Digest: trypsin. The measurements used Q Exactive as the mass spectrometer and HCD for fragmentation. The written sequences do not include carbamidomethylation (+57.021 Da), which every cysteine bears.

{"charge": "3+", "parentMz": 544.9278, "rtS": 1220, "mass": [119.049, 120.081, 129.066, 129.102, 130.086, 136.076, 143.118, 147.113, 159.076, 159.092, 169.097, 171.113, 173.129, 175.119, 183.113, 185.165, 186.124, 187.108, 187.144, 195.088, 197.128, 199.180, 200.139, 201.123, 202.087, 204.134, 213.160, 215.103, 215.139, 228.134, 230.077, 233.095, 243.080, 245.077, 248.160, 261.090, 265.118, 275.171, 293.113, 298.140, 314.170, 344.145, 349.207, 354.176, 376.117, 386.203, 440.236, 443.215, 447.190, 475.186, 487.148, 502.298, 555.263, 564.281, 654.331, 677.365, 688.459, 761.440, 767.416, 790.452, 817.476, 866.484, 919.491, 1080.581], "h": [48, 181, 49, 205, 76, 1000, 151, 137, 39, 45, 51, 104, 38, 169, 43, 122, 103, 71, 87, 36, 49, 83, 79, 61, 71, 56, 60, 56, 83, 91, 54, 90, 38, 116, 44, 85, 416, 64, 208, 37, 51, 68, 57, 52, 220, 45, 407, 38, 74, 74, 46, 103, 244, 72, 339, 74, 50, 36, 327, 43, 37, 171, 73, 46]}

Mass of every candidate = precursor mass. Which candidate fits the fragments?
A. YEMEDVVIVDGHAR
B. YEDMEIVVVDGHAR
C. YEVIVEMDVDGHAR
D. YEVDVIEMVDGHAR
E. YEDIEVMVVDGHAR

A
Matched b and y ions: 8 for A, 5 for B, 5 for C, 5 for D and 5 for E.

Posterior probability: 0.99
Labelled peaks:
  175.119 y1
  440.236 y4
  555.263 y5
  654.331 y6
  767.416 y7
  866.484 y8
  1080.581 y10
  293.113 b2
  265.118 a2
  185.165 int. VI-CO
  187.108 int. DV-CO
  195.088 int. GH
  213.160 int. VI
  215.103 int. DV
  233.095 int. EM-CO
  243.080 int. EM-H2O
  245.077 int. ED
  261.090 int. EM
  314.170 int. DVV
  344.145 int. EDV
  376.117 int. MED
  443.215 int. EDVV
  475.186 int. MEDV
  136.076 Y immonium